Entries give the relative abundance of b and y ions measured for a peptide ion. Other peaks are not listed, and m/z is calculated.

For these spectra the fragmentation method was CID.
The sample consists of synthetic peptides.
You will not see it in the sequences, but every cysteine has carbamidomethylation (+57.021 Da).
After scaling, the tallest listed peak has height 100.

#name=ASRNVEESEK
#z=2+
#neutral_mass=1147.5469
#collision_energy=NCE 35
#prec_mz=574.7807
peak_mz	Intensity	label
276.155	10	y2+
311.140	4	y5++
315.178	8	b3+
329.169	4	b6++
360.674	11	y6++
363.187	47	y3+
393.691	4	b7++
429.220	9	b4+
437.207	4	b8++
492.230	47	y4+
495.746	11	y8++
501.728	14	b9++
528.289	24	b5+
539.262	21	y9++
621.273	13	y5+
657.331	72	b6+
720.341	6	y6+
786.374	93	b7+
834.384	10	y7+
873.406	31	b8+
990.485	1	y8+
1002.449	100	b9+
$$$$

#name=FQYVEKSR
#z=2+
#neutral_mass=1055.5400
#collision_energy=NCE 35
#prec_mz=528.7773
peak_mz	Intensity	label
175.119	1	y1+
260.148	2	y4++
262.151	4	y2+
276.134	38	b2+
309.682	1	y5++
390.246	16	y3+
391.214	15	y6++
398.205	1	b6++
439.198	14	b3+
455.243	8	y7++
519.289	30	y4+
538.266	2	b4+
618.357	32	y5+
667.309	5	b5+
781.420	100	y6+
795.404	1	b6+
882.436	2	b7+
909.479	1	y7+
$$$$

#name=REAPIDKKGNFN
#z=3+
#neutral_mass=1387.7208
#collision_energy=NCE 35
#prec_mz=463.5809
peak_mz	Intensity	label
133.061	2	y1+
179.098	1	b3++
227.624	24	b4++
280.129	4	y2+
284.166	3	b5++
286.151	7	b2+
290.148	1	y5++
341.680	2	b6++
354.195	46	y6++
357.188	100	b3+
405.727	3	b7++
411.709	9	y7++
454.241	29	b4+
468.251	1	y8++
469.775	5	b8++
498.285	6	b9++
516.777	2	y9++
552.296	6	y10++
555.307	14	b10++
567.325	29	b5+
579.289	8	y5+
628.841	67	b11++
682.352	69	b6+
707.383	5	y6+
810.447	3	b7+
822.410	15	y7+
935.495	1	y8+
938.542	1	b8+
995.563	1	b9+
1032.547	1	y9+
$$$$

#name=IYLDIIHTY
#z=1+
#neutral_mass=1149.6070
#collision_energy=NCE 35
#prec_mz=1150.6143
peak_mz	Intensity	label
390.239	2	b3+
420.188	25	y3+
505.266	14	b4+
533.272	10	y4+
618.350	27	b5+
646.356	8	y5+
731.434	17	b6+
761.383	5	y6+
868.493	80	b7+
874.467	6	y7+
969.540	100	b8+
1037.530	1	y8+
$$$$

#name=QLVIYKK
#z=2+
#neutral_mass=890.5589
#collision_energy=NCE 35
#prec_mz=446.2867
peak_mz	Intensity	label
147.113	3	y1+
242.150	4	b2+
275.208	1	y2+
276.181	1	y4++
325.715	1	y5++
341.218	2	b3+
373.234	1	b6++
382.257	1	y6++
438.271	100	y3+
454.302	1	b4+
551.355	6	y4+
617.366	1	b5+
650.424	11	y5+
745.461	2	b6+
763.508	1	y6+
$$$$

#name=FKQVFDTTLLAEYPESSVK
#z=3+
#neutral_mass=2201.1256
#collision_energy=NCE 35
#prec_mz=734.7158
peak_mz	Intensity	label
246.181	1	y2+
252.152	1	b4++
275.148	1	y5++
276.171	2	b2+
323.674	5	y6++
333.213	3	y3+
404.229	1	b3+
405.206	8	y7++
420.245	4	y4+
469.727	3	y8++
484.248	1	b8++
503.298	5	b4+
505.245	8	y9++
540.790	11	b9++
549.288	3	y5+
561.787	14	y10++
597.332	39	b10++
632.850	33	b11++
646.341	100	y6+
650.366	3	b5+
668.853	2	y12++
697.372	69	b12++
719.377	8	y13++
765.393	19	b6+
776.891	2	y14++
778.903	55	b13++
809.404	85	y7+
827.430	3	b14++
850.425	5	y15++
866.441	3	b7+
891.951	5	b15++
899.959	1	y16++
935.467	7	b16++
938.447	65	y8+
963.988	2	y17++
967.488	7	b8+
978.983	3	b17++
1009.484	55	y9+
1028.036	1	y18++
1080.572	10	b9+
1122.568	12	y10+
1193.656	10	b10+
1235.652	2	y11+
1264.694	3	b11+
1393.736	2	b12+
1556.800	1	b13+
$$$$

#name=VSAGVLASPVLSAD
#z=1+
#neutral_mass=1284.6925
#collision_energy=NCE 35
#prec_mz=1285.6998
peak_mz	Intensity	label
405.198	4	y4+
414.235	1	b5+
504.266	1	y5+
527.319	3	b6+
598.356	6	b7+
601.319	91	y6+
685.388	11	b8+
688.351	59	y7+
759.388	19	y8+
782.441	12	b9+
872.472	28	y9+
881.509	48	b10+
971.541	3	y10+
994.593	100	b11+
1028.562	15	y11+
1081.625	48	b12+
1099.599	18	y12+
1152.662	72	b13+
1186.631	4	y13+
$$$$